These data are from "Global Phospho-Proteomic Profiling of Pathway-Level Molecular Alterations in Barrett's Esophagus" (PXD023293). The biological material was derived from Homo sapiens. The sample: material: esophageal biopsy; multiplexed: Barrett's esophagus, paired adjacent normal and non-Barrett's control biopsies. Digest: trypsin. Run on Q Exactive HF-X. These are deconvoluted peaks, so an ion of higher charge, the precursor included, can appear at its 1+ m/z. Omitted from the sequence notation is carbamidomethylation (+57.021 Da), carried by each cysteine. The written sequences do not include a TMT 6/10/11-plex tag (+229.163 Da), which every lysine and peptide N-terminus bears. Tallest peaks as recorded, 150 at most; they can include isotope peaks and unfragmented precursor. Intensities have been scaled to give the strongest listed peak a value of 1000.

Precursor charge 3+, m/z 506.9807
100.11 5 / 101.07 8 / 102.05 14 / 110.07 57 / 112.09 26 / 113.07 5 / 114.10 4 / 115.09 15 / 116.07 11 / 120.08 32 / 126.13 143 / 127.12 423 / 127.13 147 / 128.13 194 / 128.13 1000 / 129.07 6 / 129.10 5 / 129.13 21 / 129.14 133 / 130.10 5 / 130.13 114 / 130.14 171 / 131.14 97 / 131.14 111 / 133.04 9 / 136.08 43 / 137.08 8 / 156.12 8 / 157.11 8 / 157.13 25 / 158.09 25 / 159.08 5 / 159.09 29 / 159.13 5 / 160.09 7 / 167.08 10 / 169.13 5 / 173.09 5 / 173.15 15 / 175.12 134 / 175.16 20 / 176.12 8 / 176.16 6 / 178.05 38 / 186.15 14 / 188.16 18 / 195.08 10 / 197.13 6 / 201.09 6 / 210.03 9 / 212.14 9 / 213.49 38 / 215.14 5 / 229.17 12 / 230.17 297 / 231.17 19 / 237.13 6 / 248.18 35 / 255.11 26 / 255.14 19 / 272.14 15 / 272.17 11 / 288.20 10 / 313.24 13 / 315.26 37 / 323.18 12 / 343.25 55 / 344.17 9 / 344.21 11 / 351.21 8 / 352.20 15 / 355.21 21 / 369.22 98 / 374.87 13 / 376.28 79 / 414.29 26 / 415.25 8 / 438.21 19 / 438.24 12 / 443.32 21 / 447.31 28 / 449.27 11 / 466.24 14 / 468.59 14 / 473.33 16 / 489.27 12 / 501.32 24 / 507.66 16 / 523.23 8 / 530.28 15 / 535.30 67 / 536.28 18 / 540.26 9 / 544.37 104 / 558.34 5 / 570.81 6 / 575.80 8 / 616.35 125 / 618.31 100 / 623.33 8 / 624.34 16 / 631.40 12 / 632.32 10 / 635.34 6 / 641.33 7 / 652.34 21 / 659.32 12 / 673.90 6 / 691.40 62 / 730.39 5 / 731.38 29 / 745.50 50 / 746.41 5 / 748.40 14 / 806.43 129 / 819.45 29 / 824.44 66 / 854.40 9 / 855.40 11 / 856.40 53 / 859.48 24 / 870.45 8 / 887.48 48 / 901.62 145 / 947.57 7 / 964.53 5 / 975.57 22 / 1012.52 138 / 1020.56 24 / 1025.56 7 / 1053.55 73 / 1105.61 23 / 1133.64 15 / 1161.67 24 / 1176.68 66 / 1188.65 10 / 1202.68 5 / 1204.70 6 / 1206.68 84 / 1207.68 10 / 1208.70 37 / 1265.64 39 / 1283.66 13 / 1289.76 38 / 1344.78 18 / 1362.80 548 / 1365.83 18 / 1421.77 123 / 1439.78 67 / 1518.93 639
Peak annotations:
126.13: tag reporter
127.12: tag reporter
127.13: tag reporter
128.13: tag reporter
128.13: tag reporter
129.13: tag reporter
129.14: tag reporter
130.13: tag reporter
130.14: tag reporter
131.14: tag reporter
131.14: tag reporter
133.04: imm C(cam)
230.17: cleaved tag
231.17: cleaved tag isotope
315.26: a1
343.25: b1
376.28: y1
447.31: y2
544.37: y3
618.31: b3
901.62: y4
947.57: a4
975.57: b4
1176.68: y6
1518.93: parent
Sequence: ICDKPAK - probable, 90%
PTMs: only the fixed ones
Monoisotopic mass: 1517.9208 Da
Precursor error: -0.4 ppm
Matched intensity: 55%
Bond coverage: 5 of 6
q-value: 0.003
Protein: Kinesin-like protein KIF13B (KIF13B, Q9NQT8)
Protein positions: 1528-1534
Species: Homo sapiens
Precursor neutral mass: 1517.920 Da